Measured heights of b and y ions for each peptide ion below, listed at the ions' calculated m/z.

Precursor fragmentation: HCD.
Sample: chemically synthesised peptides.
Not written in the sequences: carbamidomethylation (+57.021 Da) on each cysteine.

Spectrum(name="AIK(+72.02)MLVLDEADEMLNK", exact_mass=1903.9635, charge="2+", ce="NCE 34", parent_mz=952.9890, mz_array=np.array([147.11, 185.13, 261.16, 374.24, 385.24, 505.28, 516.29, 629.37, 634.32, 728.44, 749.35, 820.39, 841.52, 949.43, 1064.46, 1177.54, 1276.61, 1389.69, 1520.73, 1720.85]), intensity_array=np.array([7, 9, 21, 16, 100, 20, 30, 15, 20, 8, 11, 12, 1, 13, 28, 45, 32, 21, 18, 2]), annotation=["y1", "b2", "y2", "y3", "b3", "y4", "b4", "b5", "y5", "b6", "y6", "y7", "b7", "y8", "y9", "y10", "y11", "y12", "y13", "y14"])

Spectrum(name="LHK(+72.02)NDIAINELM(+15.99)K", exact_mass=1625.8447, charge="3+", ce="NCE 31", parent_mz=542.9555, mz_array=np.array([147.11, 251.15, 294.15, 340.67, 382.20, 407.23, 432.73, 451.27, 536.27, 565.31, 610.82, 650.32, 680.34, 763.40, 793.42, 834.44, 864.46]), intensity_array=np.array([35, 19, 17, 53, 14, 17, 4, 100, 11, 12, 4, 63, 87, 25, 42, 42, 33]), annotation=["y1", "b2", "y2", "b5++", "y6++", "y3", "b7++", "b3", "y4", "b4", "b10++", "y5", "b5", "y6", "b6", "y7", "b7"])

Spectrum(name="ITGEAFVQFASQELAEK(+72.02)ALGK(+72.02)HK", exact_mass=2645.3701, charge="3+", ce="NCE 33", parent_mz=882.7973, mz_array=np.array([147.11, 215.14, 272.16, 284.17, 363.22, 401.20, 463.28, 472.24, 484.29, 527.80, 541.31, 563.32, 619.31, 619.86, 654.39, 684.38, 718.38, 725.43, 748.41, 791.93, 827.44, 846.44, 900.98, 925.55, 961.48, 965.01, 993.50, 1014.54, 1054.59, 1064.54, 1088.08, 1123.59, 1125.63, 1151.57, 1188.12, 1216.63, 1238.71, 1267.15, 1279.63, 1367.75, 1408.67, 1495.81, 1521.76, 1582.84, 1653.88, 1800.95, 1929.01]), intensity_array=np.array([8, 53, 17, 41, 1, 20, 4, 13, 18, 2, 81, 3, 13, 4, 50, 4, 9, 67, 5, 19, 22, 10, 36, 53, 1, 26, 5, 28, 59, 3, 19, 12, 100, 2, 1, 13, 59, 6, 1, 42, 3, 17, 1, 47, 32, 19, 5]), annotation=["y1", "b2", "b3", "y2", "y6++", "b4", "y7++", "b5", "y3", "y8++", "y4", "y9++", "b6", "y10++", "y5", "y11++", "b7", "y6", "y12++", "y13++", "y14++", "b8", "y15++", "y7", "b17++", "y16++", "b9", "y17++", "y8", "b10", "y18++", "y19++", "y9", "b11", "y20++", "y21++", "y10", "y22++", "b12", "y11", "b13", "y12", "b14", "y13", "y14", "y15", "y16"])

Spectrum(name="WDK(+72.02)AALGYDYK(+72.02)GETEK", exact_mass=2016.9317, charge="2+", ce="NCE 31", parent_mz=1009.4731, mz_array=np.array([147.11, 276.16, 302.11, 377.20, 489.24, 502.23, 506.25, 563.27, 573.27, 602.77, 628.29, 644.30, 687.82, 723.34, 757.39, 758.86, 763.38, 814.41, 858.92, 916.43, 926.45, 977.47, 1041.47, 1092.50, 1204.54, 1261.56, 1374.64, 1445.68, 1455.68, 1516.72, 1641.74, 1716.83, 1831.86]), intensity_array=np.array([10, 8, 11, 17, 2, 69, 6, 42, 31, 1, 4, 24, 1, 1, 11, 1, 18, 4, 1, 1, 20, 1, 24, 1, 23, 100, 43, 39, 1, 22, 1, 3, 1]), annotation=["y1", "y2", "b2", "y3", "b8++", "b3", "y4", "y5", "b4", "y9++", "b10++", "b5", "y11++", "y12++", "b6", "y13++", "y6", "b7", "y14++", "y15++", "y7", "b8", "y8", "b9", "y9", "y10", "y11", "y12", "b11", "y13", "b13", "y14", "y15"])

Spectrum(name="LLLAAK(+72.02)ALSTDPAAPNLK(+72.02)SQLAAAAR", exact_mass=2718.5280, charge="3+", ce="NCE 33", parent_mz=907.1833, mz_array=np.array([175.12, 227.18, 246.16, 317.19, 340.26, 388.23, 411.30, 459.27, 482.33, 494.28, 550.82, 572.35, 607.85, 633.87, 656.37, 682.45, 691.89, 700.41, 727.41, 753.43, 753.49, 775.94, 787.44, 810.45, 866.57, 927.49, 953.60, 987.56, 1100.64, 1169.68, 1214.69, 1311.74, 1337.77, 1382.78, 1408.80, 1453.81, 1550.86, 1665.89, 1766.94]), intensity_array=np.array([12, 15, 9, 12, 9, 19, 6, 22, 8, 2, 2, 14, 1, 5, 56, 18, 8, 17, 1, 1, 30, 5, 78, 1, 18, 3, 5, 51, 22, 11, 16, 100, 1, 9, 3, 3, 7, 1, 1]), annotation=["y1", "b2", "y2", "y3", "b3", "y4", "b4", "y5", "b5", "y9++", "y10++", "y6", "y11++", "b12++", "y12++", "b6", "y13++", "y7", "y14++", "b15++", "b7", "y15++", "y8", "b16++", "b8", "y18++", "b9", "y9", "y10", "b11", "y11", "y12", "b13", "y13", "b14", "y14", "y15", "y16", "y17"])

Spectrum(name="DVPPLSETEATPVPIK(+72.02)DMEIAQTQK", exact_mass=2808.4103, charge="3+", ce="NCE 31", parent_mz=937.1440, mz_array=np.array([138.09, 147.11, 215.10, 275.17, 312.16, 376.22, 409.21, 504.28, 522.29, 575.31, 609.32, 632.32, 688.40, 737.38, 817.44, 835.45, 839.41, 885.97, 921.49, 948.48, 968.46, 997.00, 1039.49, 1063.51, 1118.06, 1140.54, 1144.57, 1217.61, 1237.59, 1263.62, 1336.66, 1376.71, 1433.72, 1473.76, 1572.83, 1669.88]), intensity_array=np.array([1, 32, 21, 12, 12, 38, 7, 34, 6, 56, 1, 6, 17, 100, 15, 15, 7, 1, 2, 23, 11, 1, 21, 33, 3, 28, 1, 8, 7, 39, 4, 4, 1, 36, 2, 1]), annotation=["y2++", "y1", "b2", "y2", "b3", "y3", "b4", "y4", "b5", "y5", "b6", "y10++", "y6", "y12++", "y7", "y14++", "b8", "y15++", "y16++", "y8", "b9", "b18++", "b10", "y9", "b20++", "b11", "y20++", "b22++", "b12", "y10", "b13", "y11", "b14", "y12", "y13", "y14"])

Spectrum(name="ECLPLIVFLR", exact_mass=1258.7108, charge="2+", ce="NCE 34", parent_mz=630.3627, mz_array=np.array([175.12, 288.20, 290.08, 403.16, 429.28, 435.27, 485.83, 500.22, 534.34, 613.30, 647.42, 760.51, 857.56, 970.64, 1130.68]), intensity_array=np.array([6, 2, 27, 2, 6, 7, 1, 1, 15, 1, 18, 11, 100, 15, 1]), annotation=["y1", "y2", "b2", "b3", "y7++", "y3", "y8++", "b4", "y4", "b5", "y5", "y6", "y7", "y8", "y9"])

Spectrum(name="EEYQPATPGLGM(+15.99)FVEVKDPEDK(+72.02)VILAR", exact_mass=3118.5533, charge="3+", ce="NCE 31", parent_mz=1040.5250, mz_array=np.array([175.12, 246.16, 259.09, 359.24, 422.16, 508.29, 550.21, 556.82, 571.39, 614.33, 647.27, 678.38, 718.30, 727.91, 771.51, 792.44, 819.35, 841.97, 886.54, 915.50, 1004.47, 1015.58, 1017.53, 1053.00, 1074.07, 1102.59, 1112.63, 1117.52, 1143.53, 1151.11, 1201.64, 1227.66, 1237.15, 1285.68, 1349.71, 1355.75, 1431.24, 1454.82, 1536.70, 1583.86, 1665.75, 1682.93, 1830.00]), intensity_array=np.array([9, 3, 58, 4, 22, 1, 18, 1, 1, 1, 1, 7, 3, 4, 14, 2, 11, 1, 2, 1, 2, 1, 8, 2, 1, 6, 40, 2, 1, 84, 9, 13, 6, 100, 2, 5, 3, 4, 3, 5, 1, 3, 1]), annotation=["y1", "y2", "b2", "y3", "b3", "y8++", "b4", "y9++", "y5", "y10++", "b5", "y11++", "b6", "y12++", "y6", "y13++", "b7", "y14++", "y7", "y15++", "b18++", "y8", "y17++", "b19++", "y18++", "y19++", "y9", "b20++", "b11", "y20++", "y21++", "y10", "y22++", "y23++", "y24++", "y11", "y25++", "y12", "b14", "y13", "b15", "y14", "y15"])